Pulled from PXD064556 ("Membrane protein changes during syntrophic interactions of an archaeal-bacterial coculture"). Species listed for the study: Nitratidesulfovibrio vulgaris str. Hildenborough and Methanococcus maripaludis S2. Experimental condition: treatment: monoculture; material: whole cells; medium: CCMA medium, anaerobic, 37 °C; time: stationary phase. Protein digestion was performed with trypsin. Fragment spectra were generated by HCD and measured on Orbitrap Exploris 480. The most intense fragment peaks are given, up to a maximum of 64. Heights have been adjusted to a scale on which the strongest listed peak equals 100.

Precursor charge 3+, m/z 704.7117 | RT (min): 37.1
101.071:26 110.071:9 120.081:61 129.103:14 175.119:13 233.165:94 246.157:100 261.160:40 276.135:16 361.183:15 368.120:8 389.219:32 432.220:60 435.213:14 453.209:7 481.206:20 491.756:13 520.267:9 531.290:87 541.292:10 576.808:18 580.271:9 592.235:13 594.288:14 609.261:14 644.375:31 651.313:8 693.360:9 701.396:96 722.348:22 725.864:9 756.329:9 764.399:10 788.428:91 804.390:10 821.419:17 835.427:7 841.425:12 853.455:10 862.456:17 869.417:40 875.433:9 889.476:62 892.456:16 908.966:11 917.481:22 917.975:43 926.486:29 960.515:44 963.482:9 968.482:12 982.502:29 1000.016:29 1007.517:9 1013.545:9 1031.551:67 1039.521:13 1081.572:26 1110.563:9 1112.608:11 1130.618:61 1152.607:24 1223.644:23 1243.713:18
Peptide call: IFQIDDHIVAATSGLVADAR
Posterior probability: 0.99
Modified residues: none; Calculated mass: 2111.1011 Da; Precursor mass error: +5.7 ppm; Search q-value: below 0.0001; Organism: Methanococcus maripaludis; Observed mass: 2111.113 Da; Order not shown by the fragments: I4-H7
Annotation: 101.071 is Q immonium | 110.071 is H immonium | 120.081 is F immonium | 175.119 is y1 | 233.165 is a2 | 246.157 is y2 | 261.160 is b2 | 276.135 is FQ internal | 361.183 is y3 | 368.120 is DDH internal | 389.219 is b3 | 432.220 is y4 | 435.213 is b7++ | 481.206 is IDDH internal | 491.756 is b8++ | 531.290 is y5 | 541.292 is b9++ | 576.808 is b10++ | 644.375 is y6 | 701.396 is y7 | 788.428 is y8 | 841.425 is a7 | 853.455 is y17-H2O++ | 862.456 is y17++ | 869.417 is b7 | 889.476 is y9 | 917.481 is y18-H2O++ | 917.975 is y18-NH3++ | 926.486 is y18++ | 960.515 is y10 | 982.502 is b8 | 1000.016 is y19++ | 1013.545 is y11-H2O | 1031.551 is y11 | 1081.572 is b9 | 1112.608 is y12-H2O | 1130.618 is y12 | 1152.607 is b10 | 1223.644 is b11 | 1243.713 is y13